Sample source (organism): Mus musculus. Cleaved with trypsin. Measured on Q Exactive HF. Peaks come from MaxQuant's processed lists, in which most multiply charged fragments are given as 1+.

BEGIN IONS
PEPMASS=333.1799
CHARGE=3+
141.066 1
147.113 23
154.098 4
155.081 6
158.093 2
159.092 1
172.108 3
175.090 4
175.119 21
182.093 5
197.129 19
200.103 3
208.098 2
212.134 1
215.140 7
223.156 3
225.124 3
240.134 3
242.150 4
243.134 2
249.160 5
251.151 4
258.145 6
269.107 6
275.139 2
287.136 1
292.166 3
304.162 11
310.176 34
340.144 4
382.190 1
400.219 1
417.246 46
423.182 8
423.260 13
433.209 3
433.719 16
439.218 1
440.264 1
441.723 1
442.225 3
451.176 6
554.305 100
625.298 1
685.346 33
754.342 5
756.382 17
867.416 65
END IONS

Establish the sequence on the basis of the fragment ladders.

With m/z 333.1799 and charge 3+, the precursor has a neutral mass of 996.518 Da.

In the y series, reading runs from the C-terminus and begins at water plus a proton (19.018):
y1 175.119: +156.101 = R
y2 304.162: +129.043 = E
y3 417.246: +113.084 = L/I
y4 554.305: +137.059 = H
y5 685.346: +131.041 = M
y6 756.382: +71.036 = A
Remaining mass between the last y ion and MH+: 241.14 = a gap that may be L/I + Q (this step gives no order)

That gives <gap 241.14>AMHLER; these steps do not settle the rest. L is written for L/I.

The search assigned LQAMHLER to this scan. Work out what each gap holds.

- LQ: calculated 241.143, observed 241.14
The whole peptide comes to 996.517 Da, against 996.518 measured.

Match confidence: 99%
Interpreted peaks: 158.093 (y1-NH3), 172.108 (QA-CO internal), 175.119 (y1), 200.103 (QA internal), 215.140 (LE-CO internal), 223.156 (HL-CO internal), 225.124 (b2-NH3), 242.150 (b2), 243.134 (LE internal), 251.151 (HL internal), 269.107 (MH internal), 287.136 (y2-NH3), 304.162 (y2), 340.144 (AMH internal), 382.190 (MHL internal), 400.219 (y3-NH3), 417.246 (y3), 433.719 (y7-H2O++), 554.305 (y4), 685.346 (y5), 756.382 (y6), 867.416 (y7-NH3)